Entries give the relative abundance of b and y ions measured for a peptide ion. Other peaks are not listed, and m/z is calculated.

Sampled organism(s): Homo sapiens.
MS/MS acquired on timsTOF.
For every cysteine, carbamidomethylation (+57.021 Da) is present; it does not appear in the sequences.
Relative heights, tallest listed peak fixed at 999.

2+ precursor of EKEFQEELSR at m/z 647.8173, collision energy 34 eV
504.278:999 "y4"
908.447:933 "y7"
1037.490:903 "y8"
534.256:874 "b4"
761.379:764 "y6"
375.235:668 "y3"
387.187:661 "b3"
633.320:632 "y5"
662.314:235 "b5"

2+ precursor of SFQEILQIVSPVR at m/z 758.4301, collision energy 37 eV
458.272:999 "y4"
605.293:803 "b5"
911.567:661 "y8"
557.341:585 "y5"
846.436:506 "b7"
670.425:411 "y6"
1024.651:389 "y9"
363.166:368 "b3"
798.483:357 "y7"
492.209:354 "b4"
371.240:291 "y3"
718.377:218 "b6"
1281.753:177 "y11"
1153.694:169 "y10"
1145.620:163 "b10"
1058.588:158 "b9"
959.520:152 "b8"

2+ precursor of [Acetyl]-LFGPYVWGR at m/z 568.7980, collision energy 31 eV
777.404:999 "y6"
834.426:772 "y7"
680.352:693 "y5"
303.170:607 "b2"
360.192:601 "b3"
418.220:568 "y3"
719.376:426 "b6"
232.140:420 "y2"
981.494:392 "y8"
517.288:346 "y4"
620.308:307 "b5"

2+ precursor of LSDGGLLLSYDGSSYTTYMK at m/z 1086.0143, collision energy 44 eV
441.217:999 "y3"
278.153:923 "y2"
542.264:898 "y4"
1019.541:860 "b10"
1402.583:771 "y12"
1515.667:582 "y13"
1134.568:569 "b11"
1152.488:569 "y10"
1037.461:531 "y9"
656.361:506 "b7"
1628.751:480 "y14"
769.445:405 "b8"
543.277:367 "b6"
1629.764:341 "b16"

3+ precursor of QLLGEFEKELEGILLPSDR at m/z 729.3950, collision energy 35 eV
973.017:999 "y17^2+"
474.231:526 "y4"
870.504:516 "y8"
587.315:492 "y5"
743.893:373 "b13^2+"
377.178:325 "y3"
700.399:196 "y6"
999.547:177 "y9"

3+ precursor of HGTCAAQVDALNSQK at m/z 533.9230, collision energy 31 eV
775.394:999 "y7"
527.203:807 "b5"
726.299:599 "b7"
598.240:534 "b6"
874.463:534 "y8"
456.166:409 "b4"
589.330:403 "y5"
660.367:304 "y6"
295.169:250 "y5^2+"
299.624:205 "b6^2+"
363.653:202 "b7^2+"
362.203:181 "y3"
275.171:177 "y2"
470.701:176 "b9^2+"
296.135:168 "b3"
476.246:158 "y4"
388.201:146 "y7^2+"
264.105:123 "b5^2+"
537.283:123 "y10^2+"
1011.431:123 "b10"
1002.521:107 "y9"
825.367:76 "b8"
1124.515:72 "b11"
940.394:61 "b9"

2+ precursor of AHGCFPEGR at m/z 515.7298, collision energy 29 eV
765.335:999 "y6"
822.356:932 "y7"
232.140:339 "y2"
266.125:322 "b3"
426.155:302 "b4"
670.277:300 "b6"
856.341:269 "b8"
605.304:233 "y5"
209.103:214 "b2"
573.224:186 "b5"
799.319:122 "b7"
458.236:103 "y4"

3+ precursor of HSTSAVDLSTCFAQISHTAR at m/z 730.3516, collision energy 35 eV
342.693:999 "y6^2+"
1026.494:973 "y19^2+"
442.241:926 "y8^2+"
406.201:886 "b8^2+"
225.098:867 "b2"
698.310:761 "b7"
484.263:681 "y4"
746.372:642 "y13^2+"
809.880:622 "b15^2+"
982.978:609 "y18^2+"
242.635:562 "y4^2+"
689.830:496 "y12^2+"
932.455:496 "y17^2+"
1030.543:490 "y9"
883.474:483 "y8"
803.886:470 "y14^2+"
347.204:463 "y3"
1190.573:443 "y10"
571.295:430 "y5"
853.396:430 "b16^2+"
853.420:423 "y15^2+"
1378.653:417 "y12"
595.790:410 "y10^2+"
811.394:384 "b8"
999.474:357 "b10"
583.283:344 "b6"
898.427:344 "b9"
1291.621:324 "y11"
684.379:318 "y6"
812.437:298 "y7"
753.338:232 "b14^2+"

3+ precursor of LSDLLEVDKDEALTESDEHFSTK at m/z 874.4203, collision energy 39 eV
629.314:999 "b11^2+"
1128.578:679 "b10"
429.234:633 "b4"
1187.550:621 "b21^2+"
664.833:593 "b12^2+"
374.685:575 "y6^2+"
590.759:546 "y10^2+"
540.236:488 "y9^2+"
647.302:436 "y11^2+"
316.150:389 "b3"
671.361:331 "b6"
1328.658:331 "b12"
1097.013:314 "y19^2+"
747.341:302 "y13^2+"
950.421:296 "y8"
885.456:290 "b8"
863.389:250 "y7"
1180.512:215 "y10"
1257.621:180 "b11"
748.362:122 "y6"

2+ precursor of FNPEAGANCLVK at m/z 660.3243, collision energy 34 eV
832.435:999 "y8"
761.397:558 "y7"
246.181:292 "y2"
961.477:281 "y9"
704.376:226 "y6"
359.265:185 "y3"
633.339:174 "y5"
1058.530:144 "y10"
262.119:116 "b2"
559.251:58 "b5"

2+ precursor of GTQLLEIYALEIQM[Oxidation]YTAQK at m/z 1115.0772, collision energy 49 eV
757.355:999 "y6"
642.346:814 "b6"
1231.657:798 "b11"
755.430:714 "b7"
346.208:646 "y3"
610.320:630 "y5"
400.219:621 "b4"
447.256:596 "y4"
1102.614:554 "b10"
885.413:546 "y7"
1344.741:520 "b12"
1311.661:504 "y11"
918.493:487 "b8"
1587.809:487 "y13"
513.303:470 "b5"
1127.540:445 "y9"
989.530:327 "b9"
998.498:277 "y8"
1240.624:227 "y10"
1474.725:168 "y12"

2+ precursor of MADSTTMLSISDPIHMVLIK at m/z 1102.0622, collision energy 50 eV
373.281:999 "y3"
607.239:756 "b6"
1352.761:697 "y12"
851.364:613 "b8"
1465.845:579 "y13"
950.586:554 "y8"
1152.645:462 "y10"
603.390:453 "y5"
1253.539:361 "b12"
1051.480:311 "b10"
1065.613:285 "y9"
1697.933:285 "y15"
1596.885:277 "y14"